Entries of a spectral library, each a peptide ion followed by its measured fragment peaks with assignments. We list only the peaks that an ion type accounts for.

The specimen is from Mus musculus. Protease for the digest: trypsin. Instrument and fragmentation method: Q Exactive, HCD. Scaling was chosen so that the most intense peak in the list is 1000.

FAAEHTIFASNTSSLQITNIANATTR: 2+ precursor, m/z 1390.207
276.167; I=51 y(2)
377.214; I=64 y(3)
448.250; I=161 y(4)
528.259; I=67 a(5)
556.254; I=293 b(5)
562.294; I=276 y(5)
633.330; I=398 y(6)
639.291; I=161 b(6)-H2O
657.301; I=473 b(6)
746.419; I=96 y(7)
752.373; I=472 b(7)-H2O
770.383; I=588 b(7)
860.460; I=161 y(8)
889.461; I=44 a(8)
917.463; I=377 b(8)
961.509; I=458 y(9)
988.494; I=498 b(9)
1074.597; I=331 y(10)
1181.118; I=343 y(22)++
1189.571; I=74 b(11)
1202.644; I=318 y(11)
1245.621; I=78 y(23)++
1272.603; I=53 b(12)-H2O
1281.136; I=67 y(24)++
1290.608; I=85 b(12)
1315.745; I=140 y(12)
1381.205; I=1000 prec-H2O++
1402.769; I=188 y(13)
1489.807; I=275 y(14)
1590.825; I=170 y(15)
1704.898; I=209 y(16)
1705.842; I=204 b(16)
1791.923; I=632 y(17)
1818.903; I=195 b(17)
1862.986; I=606 y(18)
1992.986; I=68 y(19)-NH3
2010.038; I=880 y(19)
2123.143; I=282 y(20)
2218.131; I=83 b(21)
2224.164; I=265 y(21)
Confidence: very strong